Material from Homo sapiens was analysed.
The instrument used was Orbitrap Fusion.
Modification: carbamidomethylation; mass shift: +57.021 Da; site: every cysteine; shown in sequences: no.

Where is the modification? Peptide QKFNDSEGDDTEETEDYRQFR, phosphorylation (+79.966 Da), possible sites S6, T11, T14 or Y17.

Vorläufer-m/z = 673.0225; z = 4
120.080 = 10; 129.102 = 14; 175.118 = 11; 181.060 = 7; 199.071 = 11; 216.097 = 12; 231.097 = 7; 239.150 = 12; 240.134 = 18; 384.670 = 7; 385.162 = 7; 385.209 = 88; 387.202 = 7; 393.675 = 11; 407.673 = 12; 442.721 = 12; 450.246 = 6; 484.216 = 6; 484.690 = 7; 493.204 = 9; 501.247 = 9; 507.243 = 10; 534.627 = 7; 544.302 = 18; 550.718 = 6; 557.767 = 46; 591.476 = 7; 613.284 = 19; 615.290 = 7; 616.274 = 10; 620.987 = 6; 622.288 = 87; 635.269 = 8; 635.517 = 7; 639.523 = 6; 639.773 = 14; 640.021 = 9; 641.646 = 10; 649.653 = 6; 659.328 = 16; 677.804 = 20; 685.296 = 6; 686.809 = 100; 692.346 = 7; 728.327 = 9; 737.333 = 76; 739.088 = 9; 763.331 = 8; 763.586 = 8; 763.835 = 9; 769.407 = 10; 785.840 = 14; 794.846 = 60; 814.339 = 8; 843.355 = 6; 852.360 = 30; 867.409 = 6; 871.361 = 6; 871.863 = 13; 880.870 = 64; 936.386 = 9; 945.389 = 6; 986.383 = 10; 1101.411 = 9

So it is S6: QKFNDS(ph)EGDDTEETEDYRQFR. With the modification on S6 there is a fit to y11²⁺ at 737.333, y12²⁺ at 794.846 and y14²⁺ at 880.870; with it on T11 there is not. There is a fit between y9²⁺ at 622.288, y10²⁺ at 686.809 and y11²⁺ at 737.333 and S6, and none between y9²⁺ at 622.288, y10²⁺ at 686.809 and y11²⁺ at 737.333 and T14. When tested against y5²⁺ at 385.209, y9²⁺ at 622.288 and y10²⁺ at 686.809, the placement at S6 holds and the placement at Y17 does not.

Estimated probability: 0.99
Ions assigned: 175.12 [y1], 450.25 [y3], 769.41 [y5], 385.21 [y5²⁺], 442.72 [y6²⁺], 507.24 [y7²⁺], 557.77 [y8²⁺], 622.29 [y9²⁺], 686.81 [y10²⁺], 737.33 [y11²⁺], 794.85 [y12²⁺], 852.36 [y13²⁺], 880.87 [y14²⁺], 945.39 [y15²⁺], 867.41 [y6-NH3], 613.28 [y9-H2O²⁺], 677.80 [y10-H2O²⁺], 728.33 [y11-H2O²⁺], 785.84 [y12-H2O²⁺], 843.36 [y13-H2O²⁺], 871.86 [y14-H2O²⁺], 936.39 [y15-H2O²⁺], 239.15 [b2-H2O], 240.13 [b2-NH3], 120.08 [b2-H2O²⁺], 387.20 [b3-NH3], 501.25 [b4-NH3], 615.29 [b5-H2O], 616.27 [b5-NH3], 231.10 [internal TE]